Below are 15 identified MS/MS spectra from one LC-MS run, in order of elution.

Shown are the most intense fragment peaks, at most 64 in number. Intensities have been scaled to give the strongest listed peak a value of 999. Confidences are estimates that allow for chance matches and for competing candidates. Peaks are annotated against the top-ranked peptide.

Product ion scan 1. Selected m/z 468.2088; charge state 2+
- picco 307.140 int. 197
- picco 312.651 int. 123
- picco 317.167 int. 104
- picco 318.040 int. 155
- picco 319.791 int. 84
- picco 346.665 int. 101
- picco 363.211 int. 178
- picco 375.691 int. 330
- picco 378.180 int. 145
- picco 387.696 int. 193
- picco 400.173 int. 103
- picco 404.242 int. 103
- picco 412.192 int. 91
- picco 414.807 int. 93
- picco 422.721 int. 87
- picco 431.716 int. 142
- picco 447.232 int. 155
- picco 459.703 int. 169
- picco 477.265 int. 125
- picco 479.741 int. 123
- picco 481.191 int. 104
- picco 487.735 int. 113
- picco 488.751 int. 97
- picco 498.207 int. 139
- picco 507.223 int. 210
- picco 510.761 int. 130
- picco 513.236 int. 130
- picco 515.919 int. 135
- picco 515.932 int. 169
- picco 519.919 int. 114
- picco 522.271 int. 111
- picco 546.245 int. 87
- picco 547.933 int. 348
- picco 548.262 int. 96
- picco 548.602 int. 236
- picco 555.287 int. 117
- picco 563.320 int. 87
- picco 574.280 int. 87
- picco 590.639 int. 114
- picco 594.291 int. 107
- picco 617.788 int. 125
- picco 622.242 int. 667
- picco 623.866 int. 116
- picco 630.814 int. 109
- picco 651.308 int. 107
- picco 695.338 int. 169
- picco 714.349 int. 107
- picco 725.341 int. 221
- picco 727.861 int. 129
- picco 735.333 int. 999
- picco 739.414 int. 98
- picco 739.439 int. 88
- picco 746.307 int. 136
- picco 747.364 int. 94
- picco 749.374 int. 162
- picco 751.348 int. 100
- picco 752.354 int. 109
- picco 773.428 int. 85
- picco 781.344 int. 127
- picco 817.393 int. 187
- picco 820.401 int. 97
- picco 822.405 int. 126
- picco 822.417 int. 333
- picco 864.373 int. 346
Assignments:
307.140	y2
378.180	y3
459.703	precursor-NH3++
507.223	y4
622.242	y5
735.333	y6
864.373	y7
Best candidate: AEIDEAC[Carbamidomethyl]K (confident)

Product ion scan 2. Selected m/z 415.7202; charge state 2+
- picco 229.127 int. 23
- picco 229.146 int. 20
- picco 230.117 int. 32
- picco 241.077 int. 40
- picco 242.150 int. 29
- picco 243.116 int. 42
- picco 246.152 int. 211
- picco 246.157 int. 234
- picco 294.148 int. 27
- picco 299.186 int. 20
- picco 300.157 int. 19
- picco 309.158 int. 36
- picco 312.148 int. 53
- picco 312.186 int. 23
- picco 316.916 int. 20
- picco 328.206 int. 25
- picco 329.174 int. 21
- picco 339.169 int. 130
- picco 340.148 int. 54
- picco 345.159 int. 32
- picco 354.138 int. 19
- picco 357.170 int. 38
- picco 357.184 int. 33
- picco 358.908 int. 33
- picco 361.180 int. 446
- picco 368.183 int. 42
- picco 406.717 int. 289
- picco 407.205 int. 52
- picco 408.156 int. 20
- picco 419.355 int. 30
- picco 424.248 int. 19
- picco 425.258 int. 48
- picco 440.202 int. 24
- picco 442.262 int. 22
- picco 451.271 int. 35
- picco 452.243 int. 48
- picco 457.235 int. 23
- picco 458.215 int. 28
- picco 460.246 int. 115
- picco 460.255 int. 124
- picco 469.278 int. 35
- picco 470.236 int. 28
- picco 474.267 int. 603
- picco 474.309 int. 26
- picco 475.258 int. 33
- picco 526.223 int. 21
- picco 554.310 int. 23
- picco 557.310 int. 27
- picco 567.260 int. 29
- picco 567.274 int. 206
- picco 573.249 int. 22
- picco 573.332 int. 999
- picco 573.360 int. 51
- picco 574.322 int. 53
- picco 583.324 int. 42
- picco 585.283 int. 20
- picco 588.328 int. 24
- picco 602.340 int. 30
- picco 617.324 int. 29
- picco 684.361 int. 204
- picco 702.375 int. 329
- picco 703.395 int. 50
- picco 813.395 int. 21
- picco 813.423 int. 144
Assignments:
229.127	y2-NH3
230.117	a2
241.077	b2-NH3
246.157	y2
300.157	internal IDA
339.169	b3-H2O
340.148	b3-NH3
357.184	b3
361.180	y3
406.717	precursor-H2O++
407.205	precursor-NH3++
452.243	b4-H2O
457.235	y4-NH3
474.267	y4
567.274	b5-H2O
573.332	y5
585.283	b5
684.361	y6-H2O
702.375	y6
Best candidate: QEVIDAR (confident)

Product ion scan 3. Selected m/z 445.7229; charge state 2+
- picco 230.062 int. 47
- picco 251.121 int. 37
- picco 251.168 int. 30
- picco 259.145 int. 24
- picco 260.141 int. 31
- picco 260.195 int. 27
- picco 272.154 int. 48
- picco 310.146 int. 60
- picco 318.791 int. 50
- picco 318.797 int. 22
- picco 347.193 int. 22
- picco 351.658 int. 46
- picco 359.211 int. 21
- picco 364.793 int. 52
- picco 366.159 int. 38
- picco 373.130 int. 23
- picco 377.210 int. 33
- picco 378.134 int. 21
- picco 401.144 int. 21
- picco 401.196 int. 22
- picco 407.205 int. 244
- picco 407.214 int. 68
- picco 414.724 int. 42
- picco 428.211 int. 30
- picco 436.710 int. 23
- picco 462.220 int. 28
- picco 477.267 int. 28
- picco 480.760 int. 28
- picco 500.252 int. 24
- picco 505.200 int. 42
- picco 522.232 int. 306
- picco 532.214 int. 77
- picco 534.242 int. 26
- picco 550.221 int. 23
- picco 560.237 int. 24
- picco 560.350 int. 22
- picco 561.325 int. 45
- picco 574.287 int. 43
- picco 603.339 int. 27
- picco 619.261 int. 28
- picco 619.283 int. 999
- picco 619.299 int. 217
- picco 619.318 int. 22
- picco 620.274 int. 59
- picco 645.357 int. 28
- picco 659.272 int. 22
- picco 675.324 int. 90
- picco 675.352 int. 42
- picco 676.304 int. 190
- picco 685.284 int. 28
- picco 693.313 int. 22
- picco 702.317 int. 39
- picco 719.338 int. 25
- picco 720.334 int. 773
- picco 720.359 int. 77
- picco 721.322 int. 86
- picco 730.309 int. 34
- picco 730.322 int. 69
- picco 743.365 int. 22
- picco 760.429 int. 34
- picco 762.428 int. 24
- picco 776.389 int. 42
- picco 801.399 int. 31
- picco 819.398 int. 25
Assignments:
310.146	y5++
401.196	y7-H2O++
407.205	y3
505.200	y4-NH3
522.232	y4
619.283	y5
702.317	y6-H2O
720.334	y6
819.398	y7
Best candidate: AVTPDMTR (confident)

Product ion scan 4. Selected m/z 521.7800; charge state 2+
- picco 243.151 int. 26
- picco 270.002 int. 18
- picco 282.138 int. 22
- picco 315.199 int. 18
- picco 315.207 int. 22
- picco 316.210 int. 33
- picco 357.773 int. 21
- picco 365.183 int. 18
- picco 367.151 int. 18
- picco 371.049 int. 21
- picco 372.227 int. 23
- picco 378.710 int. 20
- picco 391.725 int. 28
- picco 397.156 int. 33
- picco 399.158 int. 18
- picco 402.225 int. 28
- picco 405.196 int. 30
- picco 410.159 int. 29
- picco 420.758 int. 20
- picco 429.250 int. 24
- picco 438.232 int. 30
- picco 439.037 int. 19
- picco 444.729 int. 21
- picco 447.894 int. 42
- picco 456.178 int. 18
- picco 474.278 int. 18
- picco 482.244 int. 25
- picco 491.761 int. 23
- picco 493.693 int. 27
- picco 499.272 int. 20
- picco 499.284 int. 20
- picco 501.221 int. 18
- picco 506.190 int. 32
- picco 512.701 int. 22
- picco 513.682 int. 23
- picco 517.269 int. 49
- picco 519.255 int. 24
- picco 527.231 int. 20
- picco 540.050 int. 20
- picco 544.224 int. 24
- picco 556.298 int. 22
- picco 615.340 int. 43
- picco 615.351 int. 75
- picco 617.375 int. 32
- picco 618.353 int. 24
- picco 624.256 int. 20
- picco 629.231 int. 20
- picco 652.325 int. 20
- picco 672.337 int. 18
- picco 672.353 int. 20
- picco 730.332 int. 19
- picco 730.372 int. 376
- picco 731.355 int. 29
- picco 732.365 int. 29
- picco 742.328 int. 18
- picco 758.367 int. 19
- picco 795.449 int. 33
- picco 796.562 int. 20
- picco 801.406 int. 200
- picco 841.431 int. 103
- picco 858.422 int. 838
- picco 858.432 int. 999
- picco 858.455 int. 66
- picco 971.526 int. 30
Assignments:
315.199	y3
615.351	y6
730.372	y7
801.406	y8
858.432	y9
971.526	y10
Best candidate: AIGADVNSPAK (confident)

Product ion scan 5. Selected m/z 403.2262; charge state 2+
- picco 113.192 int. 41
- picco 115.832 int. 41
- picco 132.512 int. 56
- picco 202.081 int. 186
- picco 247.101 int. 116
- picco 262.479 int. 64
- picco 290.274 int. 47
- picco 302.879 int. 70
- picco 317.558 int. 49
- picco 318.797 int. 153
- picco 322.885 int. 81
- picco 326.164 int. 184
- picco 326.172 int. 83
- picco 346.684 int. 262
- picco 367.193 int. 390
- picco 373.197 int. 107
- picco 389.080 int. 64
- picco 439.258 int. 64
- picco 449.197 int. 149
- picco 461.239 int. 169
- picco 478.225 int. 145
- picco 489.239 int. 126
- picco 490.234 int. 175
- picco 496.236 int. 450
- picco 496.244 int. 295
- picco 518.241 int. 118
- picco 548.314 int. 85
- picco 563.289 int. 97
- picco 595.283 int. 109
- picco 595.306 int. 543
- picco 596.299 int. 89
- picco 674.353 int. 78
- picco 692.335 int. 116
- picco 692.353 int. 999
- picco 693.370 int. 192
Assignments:
326.172	internal PVE
346.684	y6++
367.193	y3
439.258	b4
478.225	y4-H2O
496.244	y4
595.306	y5
674.353	y6-H2O
692.353	y6
Best candidate: IPVEYGK (confident)

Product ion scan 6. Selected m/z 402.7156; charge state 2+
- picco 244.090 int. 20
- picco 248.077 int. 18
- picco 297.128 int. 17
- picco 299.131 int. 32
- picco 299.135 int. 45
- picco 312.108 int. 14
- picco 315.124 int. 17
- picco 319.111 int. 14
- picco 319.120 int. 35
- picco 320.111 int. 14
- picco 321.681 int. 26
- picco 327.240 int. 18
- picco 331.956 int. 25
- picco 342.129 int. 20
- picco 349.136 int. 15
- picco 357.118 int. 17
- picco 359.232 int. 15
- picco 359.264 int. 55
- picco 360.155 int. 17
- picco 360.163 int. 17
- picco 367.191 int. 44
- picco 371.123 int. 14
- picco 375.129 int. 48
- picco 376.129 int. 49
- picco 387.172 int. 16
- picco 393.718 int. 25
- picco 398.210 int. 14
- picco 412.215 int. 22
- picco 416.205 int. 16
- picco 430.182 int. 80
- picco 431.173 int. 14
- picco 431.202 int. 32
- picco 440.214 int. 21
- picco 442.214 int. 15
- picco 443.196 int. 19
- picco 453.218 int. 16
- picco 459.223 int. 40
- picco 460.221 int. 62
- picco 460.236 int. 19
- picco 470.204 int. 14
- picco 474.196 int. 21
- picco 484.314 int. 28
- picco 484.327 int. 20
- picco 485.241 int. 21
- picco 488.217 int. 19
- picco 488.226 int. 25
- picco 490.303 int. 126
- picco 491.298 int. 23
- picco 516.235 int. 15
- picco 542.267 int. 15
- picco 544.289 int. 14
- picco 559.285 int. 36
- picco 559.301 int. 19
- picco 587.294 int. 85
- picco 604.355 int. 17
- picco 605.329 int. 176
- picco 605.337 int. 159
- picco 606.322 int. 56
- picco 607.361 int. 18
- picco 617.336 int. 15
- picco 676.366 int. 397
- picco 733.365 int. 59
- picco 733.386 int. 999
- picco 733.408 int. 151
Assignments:
244.090	internal GAD
315.124	b4
359.264	y3
360.155	internal DMI
375.129	internal GADM
459.223	internal DMIV
490.303	y4
605.329	y5
676.366	y6
733.386	y7
Best candidate: AGADMIVK (confident)

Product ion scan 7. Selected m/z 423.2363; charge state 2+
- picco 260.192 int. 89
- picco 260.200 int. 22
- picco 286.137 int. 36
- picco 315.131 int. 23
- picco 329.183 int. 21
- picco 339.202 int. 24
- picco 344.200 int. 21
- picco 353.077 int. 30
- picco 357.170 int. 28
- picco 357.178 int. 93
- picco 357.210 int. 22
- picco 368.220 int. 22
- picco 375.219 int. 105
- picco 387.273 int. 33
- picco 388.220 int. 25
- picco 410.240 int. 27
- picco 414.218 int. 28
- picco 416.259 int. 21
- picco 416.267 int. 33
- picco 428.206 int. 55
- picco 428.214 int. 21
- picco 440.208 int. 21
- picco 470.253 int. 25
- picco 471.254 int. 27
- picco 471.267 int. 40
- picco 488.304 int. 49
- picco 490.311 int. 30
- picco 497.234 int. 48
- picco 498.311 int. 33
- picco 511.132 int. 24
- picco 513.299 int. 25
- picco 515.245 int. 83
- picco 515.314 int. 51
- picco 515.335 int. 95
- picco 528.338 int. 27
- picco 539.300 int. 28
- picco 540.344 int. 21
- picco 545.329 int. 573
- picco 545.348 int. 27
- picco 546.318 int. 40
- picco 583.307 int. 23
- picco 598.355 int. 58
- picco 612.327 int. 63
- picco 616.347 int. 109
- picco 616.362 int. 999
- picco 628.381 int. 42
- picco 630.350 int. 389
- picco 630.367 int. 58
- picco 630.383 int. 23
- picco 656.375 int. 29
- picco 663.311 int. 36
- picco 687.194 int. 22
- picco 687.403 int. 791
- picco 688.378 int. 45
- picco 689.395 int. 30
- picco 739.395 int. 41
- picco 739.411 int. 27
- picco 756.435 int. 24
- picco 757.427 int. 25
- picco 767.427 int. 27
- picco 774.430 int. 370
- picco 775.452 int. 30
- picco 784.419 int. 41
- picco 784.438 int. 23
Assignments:
260.200	y2
286.137	internal GLD
344.200	y7++
357.210	y3-H2O
375.219	y3
471.254	b6
488.304	y4
545.329	y5
598.355	y6-H2O
616.362	y6
687.403	y7
756.435	y8-H2O
774.430	y8
Best candidate: ASAAGLDLK (confident)

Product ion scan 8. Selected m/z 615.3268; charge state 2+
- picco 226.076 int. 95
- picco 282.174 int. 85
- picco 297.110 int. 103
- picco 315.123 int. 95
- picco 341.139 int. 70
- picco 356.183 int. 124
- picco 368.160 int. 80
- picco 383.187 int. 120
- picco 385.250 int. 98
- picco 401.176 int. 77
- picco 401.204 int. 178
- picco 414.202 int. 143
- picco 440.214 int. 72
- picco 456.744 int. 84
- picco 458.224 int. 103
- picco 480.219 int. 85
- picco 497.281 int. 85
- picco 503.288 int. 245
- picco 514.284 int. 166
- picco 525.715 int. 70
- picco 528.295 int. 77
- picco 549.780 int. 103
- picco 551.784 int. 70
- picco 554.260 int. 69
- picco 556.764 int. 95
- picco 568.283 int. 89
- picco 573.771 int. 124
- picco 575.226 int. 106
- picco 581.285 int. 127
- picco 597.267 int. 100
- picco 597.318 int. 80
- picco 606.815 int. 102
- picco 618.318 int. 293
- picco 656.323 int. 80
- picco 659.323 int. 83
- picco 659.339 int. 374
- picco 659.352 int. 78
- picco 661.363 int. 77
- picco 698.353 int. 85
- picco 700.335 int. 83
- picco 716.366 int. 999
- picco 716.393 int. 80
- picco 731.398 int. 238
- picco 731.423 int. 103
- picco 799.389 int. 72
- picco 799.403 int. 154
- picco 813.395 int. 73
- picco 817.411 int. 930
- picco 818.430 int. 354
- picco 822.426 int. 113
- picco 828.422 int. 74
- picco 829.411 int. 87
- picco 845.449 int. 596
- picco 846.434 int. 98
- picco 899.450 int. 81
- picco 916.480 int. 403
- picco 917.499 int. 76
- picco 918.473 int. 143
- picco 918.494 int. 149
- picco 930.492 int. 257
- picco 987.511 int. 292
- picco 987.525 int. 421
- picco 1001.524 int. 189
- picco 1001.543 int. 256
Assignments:
401.204	internal DALT
456.744	y10-H2O++
514.284	b5
549.780	y12-H2O++
606.815	precursor-NH3++
659.352	y7
698.353	y8-H2O
716.366	y8
799.403	y9-H2O
817.411	y9
930.492	y10
1001.543	y11
Best candidate: LDALTGPGSTAAR (fairly confident)

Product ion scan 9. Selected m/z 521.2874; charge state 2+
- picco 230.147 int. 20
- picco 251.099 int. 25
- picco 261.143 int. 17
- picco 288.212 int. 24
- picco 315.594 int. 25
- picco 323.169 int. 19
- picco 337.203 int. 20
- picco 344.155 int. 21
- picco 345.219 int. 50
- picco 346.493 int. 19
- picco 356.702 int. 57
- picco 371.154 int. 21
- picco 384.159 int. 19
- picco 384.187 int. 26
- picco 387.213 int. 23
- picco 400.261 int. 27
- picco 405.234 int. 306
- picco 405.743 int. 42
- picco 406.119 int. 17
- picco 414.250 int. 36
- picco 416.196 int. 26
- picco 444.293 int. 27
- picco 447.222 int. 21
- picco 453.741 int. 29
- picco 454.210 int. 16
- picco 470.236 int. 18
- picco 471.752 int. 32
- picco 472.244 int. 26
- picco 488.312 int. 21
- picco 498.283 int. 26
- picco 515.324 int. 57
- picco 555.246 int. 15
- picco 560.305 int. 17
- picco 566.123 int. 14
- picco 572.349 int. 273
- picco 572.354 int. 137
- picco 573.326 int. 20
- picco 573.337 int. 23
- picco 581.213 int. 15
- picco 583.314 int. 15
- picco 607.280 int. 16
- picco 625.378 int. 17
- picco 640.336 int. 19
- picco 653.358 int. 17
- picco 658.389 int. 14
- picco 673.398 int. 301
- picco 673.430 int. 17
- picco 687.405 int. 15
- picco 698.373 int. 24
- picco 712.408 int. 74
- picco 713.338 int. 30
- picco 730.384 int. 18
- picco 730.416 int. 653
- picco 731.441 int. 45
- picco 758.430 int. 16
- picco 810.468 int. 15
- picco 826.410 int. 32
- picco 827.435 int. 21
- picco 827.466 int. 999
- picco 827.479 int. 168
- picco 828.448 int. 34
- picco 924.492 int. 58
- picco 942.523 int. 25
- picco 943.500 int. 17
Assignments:
337.203	y7++
345.219	y3
371.154	internal DPGT
384.187	internal PGTGA
405.234	y9-H2O++
444.293	y4
471.752	y10++
515.324	y5
572.349	y6
673.398	y7
712.408	y8-H2O
730.416	y8
827.479	y9
924.492	y10-H2O
Best candidate: VDPGTGAVGLR (confident)

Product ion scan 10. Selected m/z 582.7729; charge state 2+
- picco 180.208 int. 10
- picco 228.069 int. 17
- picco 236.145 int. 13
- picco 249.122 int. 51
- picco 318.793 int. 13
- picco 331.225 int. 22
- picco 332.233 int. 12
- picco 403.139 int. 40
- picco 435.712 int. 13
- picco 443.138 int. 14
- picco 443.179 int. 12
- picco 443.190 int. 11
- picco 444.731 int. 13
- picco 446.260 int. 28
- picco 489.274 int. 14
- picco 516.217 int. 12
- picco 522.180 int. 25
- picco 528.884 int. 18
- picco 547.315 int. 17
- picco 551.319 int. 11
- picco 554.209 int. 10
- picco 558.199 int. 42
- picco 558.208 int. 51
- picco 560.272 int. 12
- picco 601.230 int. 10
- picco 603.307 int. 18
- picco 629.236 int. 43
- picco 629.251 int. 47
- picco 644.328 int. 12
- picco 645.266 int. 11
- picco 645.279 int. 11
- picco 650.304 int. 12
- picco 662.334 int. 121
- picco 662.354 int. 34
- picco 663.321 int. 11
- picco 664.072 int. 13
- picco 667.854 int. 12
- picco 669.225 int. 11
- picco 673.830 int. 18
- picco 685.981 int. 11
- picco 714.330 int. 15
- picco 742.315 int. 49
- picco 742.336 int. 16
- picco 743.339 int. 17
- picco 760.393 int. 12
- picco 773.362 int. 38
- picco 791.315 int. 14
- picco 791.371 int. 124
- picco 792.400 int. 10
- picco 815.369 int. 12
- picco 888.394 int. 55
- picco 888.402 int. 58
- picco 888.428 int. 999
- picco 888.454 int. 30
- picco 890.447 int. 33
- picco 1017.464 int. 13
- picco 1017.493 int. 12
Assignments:
249.122	a2
435.712	y8-H2O++
443.179	internal PEDT
446.260	y4
547.315	y5
558.199	internal PEDTD
629.236	internal PEDTDA
644.328	y6-H2O
662.334	y6
773.362	y7-H2O
791.371	y7
888.428	y8
1017.464	y9
Best candidate: FEPEDTDAIK (confident)

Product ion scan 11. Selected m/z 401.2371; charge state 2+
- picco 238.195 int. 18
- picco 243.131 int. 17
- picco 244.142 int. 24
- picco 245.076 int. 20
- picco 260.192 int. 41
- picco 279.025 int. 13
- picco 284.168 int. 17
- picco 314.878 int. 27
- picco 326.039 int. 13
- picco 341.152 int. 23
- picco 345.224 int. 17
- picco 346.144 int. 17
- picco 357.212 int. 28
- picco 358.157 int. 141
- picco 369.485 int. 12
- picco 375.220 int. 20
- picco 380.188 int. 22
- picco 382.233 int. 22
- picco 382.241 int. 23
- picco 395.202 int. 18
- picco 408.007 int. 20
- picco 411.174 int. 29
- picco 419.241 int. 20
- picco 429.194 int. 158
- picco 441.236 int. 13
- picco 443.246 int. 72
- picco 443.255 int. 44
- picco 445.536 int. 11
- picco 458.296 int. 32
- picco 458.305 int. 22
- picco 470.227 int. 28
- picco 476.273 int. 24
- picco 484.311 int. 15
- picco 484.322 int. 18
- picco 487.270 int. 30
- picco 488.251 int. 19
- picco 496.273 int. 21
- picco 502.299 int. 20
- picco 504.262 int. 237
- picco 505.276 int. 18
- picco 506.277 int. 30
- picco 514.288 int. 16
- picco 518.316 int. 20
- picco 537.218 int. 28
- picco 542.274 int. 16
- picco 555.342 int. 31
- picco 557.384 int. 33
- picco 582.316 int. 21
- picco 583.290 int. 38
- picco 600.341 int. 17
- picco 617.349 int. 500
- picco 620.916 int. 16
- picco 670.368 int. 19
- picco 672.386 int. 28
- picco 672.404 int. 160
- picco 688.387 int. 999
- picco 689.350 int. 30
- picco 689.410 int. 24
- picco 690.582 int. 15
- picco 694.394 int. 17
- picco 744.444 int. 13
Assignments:
243.131	internal IE
245.076	internal ED
260.192	y2
357.212	y3-H2O
358.157	internal IED
375.220	y3
429.194	internal AIED
504.262	y4
542.274	b5
617.349	y5
670.368	y6-H2O
688.387	y6
Best candidate: IAIEDIK (confident)

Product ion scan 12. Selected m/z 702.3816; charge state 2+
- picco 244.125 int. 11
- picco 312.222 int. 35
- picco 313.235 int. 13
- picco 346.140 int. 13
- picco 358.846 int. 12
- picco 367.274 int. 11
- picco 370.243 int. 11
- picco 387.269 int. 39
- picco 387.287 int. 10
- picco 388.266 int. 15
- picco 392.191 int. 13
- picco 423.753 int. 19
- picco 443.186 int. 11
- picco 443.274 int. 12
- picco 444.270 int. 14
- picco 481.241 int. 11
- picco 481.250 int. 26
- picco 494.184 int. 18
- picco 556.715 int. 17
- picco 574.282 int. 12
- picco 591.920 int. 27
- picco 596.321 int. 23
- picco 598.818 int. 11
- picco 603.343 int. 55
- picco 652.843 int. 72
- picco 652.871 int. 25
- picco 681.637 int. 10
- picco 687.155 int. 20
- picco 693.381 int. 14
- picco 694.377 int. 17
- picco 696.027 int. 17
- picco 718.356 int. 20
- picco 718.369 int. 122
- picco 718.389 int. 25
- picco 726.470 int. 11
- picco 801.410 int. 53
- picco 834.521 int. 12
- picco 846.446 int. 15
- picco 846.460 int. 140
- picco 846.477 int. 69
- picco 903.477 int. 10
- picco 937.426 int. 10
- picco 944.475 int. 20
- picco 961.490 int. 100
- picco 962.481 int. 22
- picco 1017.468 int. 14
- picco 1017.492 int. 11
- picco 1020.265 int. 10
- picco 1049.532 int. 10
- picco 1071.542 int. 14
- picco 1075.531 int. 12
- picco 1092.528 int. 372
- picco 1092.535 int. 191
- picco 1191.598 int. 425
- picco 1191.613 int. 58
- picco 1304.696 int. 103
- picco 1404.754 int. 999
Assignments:
312.222	b3
346.140	internal VMD
370.243	y3-NH3
387.269	y3
443.274	b4
481.250	y8++
603.343	y5
652.843	y11++
693.381	precursor-H2O++
718.369	y6
801.410	b7
846.460	y7
944.475	y8-NH3
961.490	y8
1017.492	b9
1092.535	y9
1191.598	y10
1304.696	y11
Best candidate: VIVMDKDTDLVR (confident)

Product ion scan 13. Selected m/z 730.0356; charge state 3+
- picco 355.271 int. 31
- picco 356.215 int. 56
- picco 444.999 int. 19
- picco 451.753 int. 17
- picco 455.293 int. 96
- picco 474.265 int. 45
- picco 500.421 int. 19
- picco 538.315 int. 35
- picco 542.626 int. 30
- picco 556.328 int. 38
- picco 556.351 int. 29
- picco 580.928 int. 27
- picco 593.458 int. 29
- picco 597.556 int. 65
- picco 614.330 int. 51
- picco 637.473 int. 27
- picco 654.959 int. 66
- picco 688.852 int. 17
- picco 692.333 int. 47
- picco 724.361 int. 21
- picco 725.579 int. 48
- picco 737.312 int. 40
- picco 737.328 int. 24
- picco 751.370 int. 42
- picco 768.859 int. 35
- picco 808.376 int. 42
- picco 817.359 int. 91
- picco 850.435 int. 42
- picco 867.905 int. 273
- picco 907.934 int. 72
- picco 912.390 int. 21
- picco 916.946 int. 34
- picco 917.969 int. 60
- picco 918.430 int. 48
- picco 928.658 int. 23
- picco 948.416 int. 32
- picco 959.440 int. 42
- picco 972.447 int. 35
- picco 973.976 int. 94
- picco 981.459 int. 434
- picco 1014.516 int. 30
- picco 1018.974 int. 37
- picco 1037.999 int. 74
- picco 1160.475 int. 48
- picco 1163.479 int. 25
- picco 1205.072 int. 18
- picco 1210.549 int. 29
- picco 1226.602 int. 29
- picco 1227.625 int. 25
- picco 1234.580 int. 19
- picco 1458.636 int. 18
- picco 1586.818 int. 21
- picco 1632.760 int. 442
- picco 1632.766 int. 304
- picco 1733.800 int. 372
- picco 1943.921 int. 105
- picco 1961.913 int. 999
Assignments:
356.215	b3
474.265	y4
538.315	b5-H2O
556.328	b5
692.333	y19+++
724.361	precursor-NH3+++
808.376	y15-NH3++
907.934	y17-H2O++
916.946	y17++
972.447	y18-H2O++
981.459	y18++
1014.516	y9
1037.999	y19++
1226.602	y11
1632.760	y15
1733.800	y16
1943.921	y18-H2O
1961.913	y18
Best candidate: IIEVTPGDHPDPDLSQVEAR (fairly confident)

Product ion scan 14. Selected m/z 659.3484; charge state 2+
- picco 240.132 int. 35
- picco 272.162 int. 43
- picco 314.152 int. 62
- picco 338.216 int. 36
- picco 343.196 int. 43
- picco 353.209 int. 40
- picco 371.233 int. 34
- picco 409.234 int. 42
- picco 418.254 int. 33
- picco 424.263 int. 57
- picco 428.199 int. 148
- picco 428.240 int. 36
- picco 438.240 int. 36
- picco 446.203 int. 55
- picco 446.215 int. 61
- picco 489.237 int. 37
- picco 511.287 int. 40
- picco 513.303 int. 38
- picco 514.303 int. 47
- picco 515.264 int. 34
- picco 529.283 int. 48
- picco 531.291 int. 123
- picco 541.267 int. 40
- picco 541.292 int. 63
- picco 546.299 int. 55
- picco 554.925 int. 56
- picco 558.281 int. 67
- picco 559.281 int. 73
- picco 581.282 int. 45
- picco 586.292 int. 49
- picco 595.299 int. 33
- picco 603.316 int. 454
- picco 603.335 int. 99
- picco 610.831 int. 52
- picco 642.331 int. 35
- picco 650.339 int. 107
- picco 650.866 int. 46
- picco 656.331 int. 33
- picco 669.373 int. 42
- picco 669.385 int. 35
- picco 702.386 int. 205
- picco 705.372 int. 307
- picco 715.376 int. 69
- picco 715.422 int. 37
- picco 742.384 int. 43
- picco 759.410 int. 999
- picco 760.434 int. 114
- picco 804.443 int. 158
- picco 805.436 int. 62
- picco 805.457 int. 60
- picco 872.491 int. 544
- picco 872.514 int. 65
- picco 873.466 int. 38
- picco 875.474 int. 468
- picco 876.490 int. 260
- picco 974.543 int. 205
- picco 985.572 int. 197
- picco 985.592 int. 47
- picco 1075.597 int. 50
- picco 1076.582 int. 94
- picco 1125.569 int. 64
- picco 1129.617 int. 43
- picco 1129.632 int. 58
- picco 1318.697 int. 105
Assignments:
428.199	b5-H2O
428.240	y9-NH3++
446.203	b5
531.291	a6
546.299	y5
559.281	b6
586.292	y6-NH3
603.316	y6
650.339	precursor-H2O++
702.386	y7
715.376	b8
742.384	y8-NH3
759.410	y8
872.491	y9
985.572	y10
1125.569	b13-H2O
1129.632	y12
Best candidate: GMGSLLGVGQGSVR (confident)

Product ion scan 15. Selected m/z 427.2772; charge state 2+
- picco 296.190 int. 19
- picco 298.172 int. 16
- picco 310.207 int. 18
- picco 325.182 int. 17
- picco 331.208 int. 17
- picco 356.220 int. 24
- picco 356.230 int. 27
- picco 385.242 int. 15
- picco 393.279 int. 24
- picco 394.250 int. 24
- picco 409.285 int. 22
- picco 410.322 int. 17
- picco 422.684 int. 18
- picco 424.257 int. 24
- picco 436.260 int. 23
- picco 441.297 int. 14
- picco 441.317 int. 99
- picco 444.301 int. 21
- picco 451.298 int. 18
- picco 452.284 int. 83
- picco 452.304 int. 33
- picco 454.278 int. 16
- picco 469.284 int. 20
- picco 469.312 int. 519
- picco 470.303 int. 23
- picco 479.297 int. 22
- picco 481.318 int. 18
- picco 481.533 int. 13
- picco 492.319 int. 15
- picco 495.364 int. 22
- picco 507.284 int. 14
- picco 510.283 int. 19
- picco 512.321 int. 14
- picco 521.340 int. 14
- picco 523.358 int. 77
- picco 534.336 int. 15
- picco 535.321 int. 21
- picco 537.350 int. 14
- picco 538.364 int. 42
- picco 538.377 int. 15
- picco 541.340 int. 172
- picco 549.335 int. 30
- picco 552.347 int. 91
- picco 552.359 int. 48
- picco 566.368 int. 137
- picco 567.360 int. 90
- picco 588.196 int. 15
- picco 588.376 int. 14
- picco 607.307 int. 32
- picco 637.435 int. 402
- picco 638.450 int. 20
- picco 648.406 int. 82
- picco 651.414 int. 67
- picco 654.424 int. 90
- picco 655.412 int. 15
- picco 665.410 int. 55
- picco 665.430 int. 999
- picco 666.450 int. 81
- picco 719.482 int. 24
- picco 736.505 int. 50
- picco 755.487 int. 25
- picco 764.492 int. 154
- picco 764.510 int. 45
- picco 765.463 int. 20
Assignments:
356.230	b3
385.242	y4
424.257	internal NIPV
441.317	a4
451.298	b4-H2O
452.284	b4-NH3
469.312	b4
549.335	b5-NH3
566.368	b5
637.435	a6
648.406	b6-NH3
665.430	b6
736.505	a7
764.510	b7
Best candidate: KLNIPVVA (fairly confident)

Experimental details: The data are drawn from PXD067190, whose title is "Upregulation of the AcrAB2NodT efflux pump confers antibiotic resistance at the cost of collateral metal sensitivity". Origin (species): Caulobacter vibrioides. Conditions of this sample: material: whole cells (total protein fraction). The proteins were cleaved with trypsin. What were the spectra measured on? timsTOF Pro.